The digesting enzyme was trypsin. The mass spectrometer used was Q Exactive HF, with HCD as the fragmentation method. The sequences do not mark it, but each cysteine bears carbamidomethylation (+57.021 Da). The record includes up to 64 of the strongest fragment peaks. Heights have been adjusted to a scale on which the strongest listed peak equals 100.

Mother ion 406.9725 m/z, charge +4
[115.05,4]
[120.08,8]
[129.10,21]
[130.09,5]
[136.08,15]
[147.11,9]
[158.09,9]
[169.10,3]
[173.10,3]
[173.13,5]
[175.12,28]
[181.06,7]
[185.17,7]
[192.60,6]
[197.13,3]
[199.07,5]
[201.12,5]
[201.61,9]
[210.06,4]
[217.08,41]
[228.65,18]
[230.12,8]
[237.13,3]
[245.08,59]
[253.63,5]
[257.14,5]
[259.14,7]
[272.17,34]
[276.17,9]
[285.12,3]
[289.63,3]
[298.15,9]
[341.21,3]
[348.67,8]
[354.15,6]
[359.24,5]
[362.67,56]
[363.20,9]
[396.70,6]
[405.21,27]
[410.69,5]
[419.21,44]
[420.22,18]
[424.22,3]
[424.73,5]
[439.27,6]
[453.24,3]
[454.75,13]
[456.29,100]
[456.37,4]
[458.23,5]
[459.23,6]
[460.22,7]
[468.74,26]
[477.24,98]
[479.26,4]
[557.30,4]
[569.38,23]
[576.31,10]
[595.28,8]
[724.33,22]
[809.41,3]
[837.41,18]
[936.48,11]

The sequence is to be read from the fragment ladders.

A precursor at m/z 406.9725 with charge 4+ means a neutral mass of 1623.861 Da.

The y ladder begins at 19.018 (water plus a proton) and is read from the C-terminus:
y1 175.12: +156.10 = R
y2 276.17: +101.05 = T
y3 363.20: +87.03 = S
y4 420.22: +57.02 = G
y5 477.24: +57.02 = G
y6 576.31: +99.07 = V
MH+ - last y ion: 1048.56 = a stretch of undetermined residues

b series | from N-terminus | start H+ (1.007):
b? 595.28: +594.27 = a stretch of undetermined residues
b? 724.33: +129.05 = E
b? 837.41: +113.08 = L/I
b? 936.48: +99.07 = V

The complement of y 576.31 lies 113.09 from b 936.48: L/I

Reading, N- to C-terminus: {594.27}ELVLVGGSTR (unresolved stretches are given as masses). Any L could be I.

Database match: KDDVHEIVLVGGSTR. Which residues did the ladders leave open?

KDDVH weighs 594.276, for the gap of 594.27.
Peptide mass: 1623.858 Da (calculated).

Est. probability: 99%
Annotated peaks:
mz,ion
175.12,y1+
276.17,y2+
363.20,y3+
420.22,y4+
477.24,y5+
576.31,y6+
595.28,b5+
298.15,b5++
724.33,b6+
362.67,b6++
837.41,b7+
419.21,b7++
936.48,b8+
468.74,b8++
158.09,y1-NH3+
259.14,y2-NH3+
173.10,y3-H2O++
201.61,y4-H2O++
459.23,y5-H2O+
460.22,y5-NH3+
230.12,y5-H2O++
289.63,b5-NH3++
354.15,b6-NH3++
410.69,b7-NH3++
809.41,a7+
115.05,int GG
237.13,int VH